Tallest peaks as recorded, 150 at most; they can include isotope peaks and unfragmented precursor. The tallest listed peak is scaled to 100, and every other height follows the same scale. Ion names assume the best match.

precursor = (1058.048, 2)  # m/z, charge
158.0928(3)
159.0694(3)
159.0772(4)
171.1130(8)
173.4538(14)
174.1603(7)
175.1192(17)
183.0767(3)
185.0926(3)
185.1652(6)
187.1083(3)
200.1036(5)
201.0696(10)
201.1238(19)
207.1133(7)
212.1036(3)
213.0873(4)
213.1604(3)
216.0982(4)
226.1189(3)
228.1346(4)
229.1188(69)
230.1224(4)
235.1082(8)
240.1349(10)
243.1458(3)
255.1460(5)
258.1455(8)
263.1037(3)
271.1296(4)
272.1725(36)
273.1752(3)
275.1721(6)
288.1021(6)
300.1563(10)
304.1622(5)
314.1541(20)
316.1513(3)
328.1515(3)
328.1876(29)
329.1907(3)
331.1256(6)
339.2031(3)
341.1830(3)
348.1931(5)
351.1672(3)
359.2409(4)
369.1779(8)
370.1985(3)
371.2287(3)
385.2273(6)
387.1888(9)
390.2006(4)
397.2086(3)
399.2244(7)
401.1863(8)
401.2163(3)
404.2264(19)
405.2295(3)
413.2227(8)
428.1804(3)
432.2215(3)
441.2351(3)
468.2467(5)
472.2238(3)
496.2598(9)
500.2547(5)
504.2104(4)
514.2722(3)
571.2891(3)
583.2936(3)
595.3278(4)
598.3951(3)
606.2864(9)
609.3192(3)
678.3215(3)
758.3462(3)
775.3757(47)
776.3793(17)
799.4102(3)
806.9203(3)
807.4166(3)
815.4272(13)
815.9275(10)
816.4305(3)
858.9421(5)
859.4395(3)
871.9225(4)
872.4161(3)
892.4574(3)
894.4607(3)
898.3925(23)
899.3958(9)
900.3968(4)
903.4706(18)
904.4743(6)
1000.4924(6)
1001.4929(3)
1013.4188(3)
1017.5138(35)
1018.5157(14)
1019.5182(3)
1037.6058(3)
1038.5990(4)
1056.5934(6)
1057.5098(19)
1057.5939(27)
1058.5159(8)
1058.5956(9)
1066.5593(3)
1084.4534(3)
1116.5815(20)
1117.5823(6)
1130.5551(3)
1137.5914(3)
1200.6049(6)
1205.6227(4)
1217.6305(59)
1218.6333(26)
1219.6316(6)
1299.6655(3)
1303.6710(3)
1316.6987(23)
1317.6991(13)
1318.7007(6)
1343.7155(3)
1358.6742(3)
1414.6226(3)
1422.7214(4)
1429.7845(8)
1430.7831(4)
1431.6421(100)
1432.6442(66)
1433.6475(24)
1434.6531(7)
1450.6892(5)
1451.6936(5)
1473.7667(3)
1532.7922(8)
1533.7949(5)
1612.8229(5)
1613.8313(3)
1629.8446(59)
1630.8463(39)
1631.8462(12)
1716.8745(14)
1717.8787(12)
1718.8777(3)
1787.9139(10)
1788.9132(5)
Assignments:
m/z 175.1192: y1 +R
m/z 272.1725: y2 +P
m/z 401.2163: y3 +E
m/z 678.3215: y5 +NY
m/z 775.3757: y6 +P
m/z 903.4706: y7 +K
m/z 1017.5138: y8 +N
m/z 1116.5815: y9 +V
m/z 1217.6305: y10 +T
m/z 609.3192: y10++
m/z 1316.6987: y11 +V
m/z 1429.7845: y12 +L
m/z 1532.7922: y13 +C
m/z 1629.8446: y14 +P
m/z 815.4272: y14++
m/z 1716.8745: y15 +S
m/z 858.9421: y15++
m/z 1787.9139: y16 +A
m/z 894.4607: y16++
m/z 229.1188: b2 +VE
m/z 328.1876: b3 +V
m/z 399.2244: b4 +A
m/z 799.4102: b8
m/z 158.0928: y1-NH3
m/z 255.1460: y2-NH3
m/z 758.3462: y6-NH3
m/z 1000.4924: y8-NH3
m/z 1200.6049: y10-NH3
m/z 1299.6655: y11-NH3
m/z 1612.8229: y14-NH3
m/z 806.9203: y14-NH3++
m/z 468.2467: b5-H2O
m/z 201.1238: a2
m/z 371.2287: a4
m/z 159.0772: internal AS
m/z 171.1130: internal VA
m/z 185.0926: internal SP
m/z 185.1652: internal LV-CO
m/z 201.0696: internal PC
m/z 212.1036: internal PN
m/z 213.1604: internal LV
m/z 240.1349: internal VAS-H2O
m/z 243.1458: internal NK
m/z 258.1455: internal VAS
m/z 288.1021: internal SPC
m/z 300.1563: internal EVA
m/z 314.1541: internal PCL
m/z 387.1888: internal EVAS
m/z 401.1863: internal SPCL
m/z 413.2227: internal PCLV
m/z 504.2104: internal PNYE
m/z 514.2722: internal PCLVT
m/z 230.1224: b2 iso1
m/z 273.1752: y2 iso1
m/z 329.1907: b3 iso1
m/z 776.3793: y6 iso1
m/z 807.4166: y14-NH3++ iso1
m/z 815.9275: y14++ iso1
m/z 816.4305: y14++ iso2
m/z 859.4395: y15++ iso1
m/z 904.4743: y7 iso1
m/z 1001.4929: y8-NH3 iso1
m/z 1018.5157: y8 iso1
m/z 1019.5182: y8 iso2
m/z 1117.5823: y9 iso1
m/z 1218.6333: y10 iso1
m/z 1219.6316: y10 iso2
m/z 1317.6991: y11 iso1
m/z 1318.7007: y11 iso2
m/z 1430.7831: y12 iso1
m/z 1533.7949: y13 iso1
m/z 1613.8313: y14-NH3 iso1
m/z 1630.8463: y14 iso1
m/z 1631.8462: y14 iso2
m/z 1717.8787: y15 iso1
m/z 1718.8777: y15 iso2
m/z 1788.9132: y16 iso1
Sequences that fit:
1. VEVASPCLVTVNKPNYEPR (leaning)
2. VEVASPCIVTVNKPNYEPR (doubtful)
Precursor neutral mass: 2114.081 Da

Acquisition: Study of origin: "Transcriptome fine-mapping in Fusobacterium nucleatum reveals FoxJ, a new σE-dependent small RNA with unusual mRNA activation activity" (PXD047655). Species sampled: Fusobacterium nucleatum subsp. nucleatum ATCC 23726. Sample details: strain: ATCC 23726; material: cells; genome: NZ_CP028109.1. Cleaved with trypsin. Tandem mass spectra were obtained on Orbitrap Fusion by means of HCD fragmentation.